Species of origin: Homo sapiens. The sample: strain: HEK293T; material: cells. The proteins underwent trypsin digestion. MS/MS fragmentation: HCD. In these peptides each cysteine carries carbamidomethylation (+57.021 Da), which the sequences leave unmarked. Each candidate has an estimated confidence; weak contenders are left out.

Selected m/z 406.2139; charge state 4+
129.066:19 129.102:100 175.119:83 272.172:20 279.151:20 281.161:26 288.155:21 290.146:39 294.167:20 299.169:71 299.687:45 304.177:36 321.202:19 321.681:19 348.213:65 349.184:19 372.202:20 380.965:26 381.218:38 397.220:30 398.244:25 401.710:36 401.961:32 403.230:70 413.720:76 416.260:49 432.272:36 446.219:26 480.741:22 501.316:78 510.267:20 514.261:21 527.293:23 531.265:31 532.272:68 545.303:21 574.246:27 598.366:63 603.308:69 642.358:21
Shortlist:
- RFKETNDKAELDR (secure, 99%)
Mods: none; Monoisotopic mass: 1620.8220 Da; Error: +2.8 ppm; Share of listed intensity explained: 40%; Source protein: Protein Red (IK, Q13123); Observed mass: 1620.826 Da; Order taken from the database: R1-F2, N6-D7
What each peak is: y1 at 175.119, y2 at 290.146, y3 at 403.230, y4 at 532.272, y5 at 603.308, y8 2+ at 480.741, y9 2+ at 531.265, b2 at 304.177, b3 at 432.272, b4 2+ at 281.161, b7 2+ at 446.219, b8 2+ at 510.267, y4-H2O at 514.261, p-H2O 4+ at 401.710, p-H2O 4+ isotope at 401.961